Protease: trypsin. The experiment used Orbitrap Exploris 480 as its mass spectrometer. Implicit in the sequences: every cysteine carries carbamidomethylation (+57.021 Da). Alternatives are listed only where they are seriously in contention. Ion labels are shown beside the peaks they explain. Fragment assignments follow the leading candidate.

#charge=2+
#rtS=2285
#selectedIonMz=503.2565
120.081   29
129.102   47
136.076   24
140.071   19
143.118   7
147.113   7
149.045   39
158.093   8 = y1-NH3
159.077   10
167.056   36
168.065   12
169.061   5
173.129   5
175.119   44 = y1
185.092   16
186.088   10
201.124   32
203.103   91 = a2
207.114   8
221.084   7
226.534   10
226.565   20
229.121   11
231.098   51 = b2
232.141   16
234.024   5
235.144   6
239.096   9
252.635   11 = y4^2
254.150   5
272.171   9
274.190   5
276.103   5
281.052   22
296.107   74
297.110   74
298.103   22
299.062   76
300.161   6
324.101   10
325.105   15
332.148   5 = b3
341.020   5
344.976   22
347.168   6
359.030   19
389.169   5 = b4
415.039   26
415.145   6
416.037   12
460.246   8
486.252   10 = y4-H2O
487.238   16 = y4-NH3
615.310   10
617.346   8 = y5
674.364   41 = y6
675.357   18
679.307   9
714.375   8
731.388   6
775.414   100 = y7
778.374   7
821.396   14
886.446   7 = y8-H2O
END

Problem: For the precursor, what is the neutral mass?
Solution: M = (m/z − 1.00728) × 2 = 1004.498 Da.

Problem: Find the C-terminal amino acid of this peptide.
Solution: R, arginine.

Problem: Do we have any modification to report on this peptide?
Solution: No, none to report.

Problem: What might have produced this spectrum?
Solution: TETGLPTMR
Confidence: very high
Other contenders: none close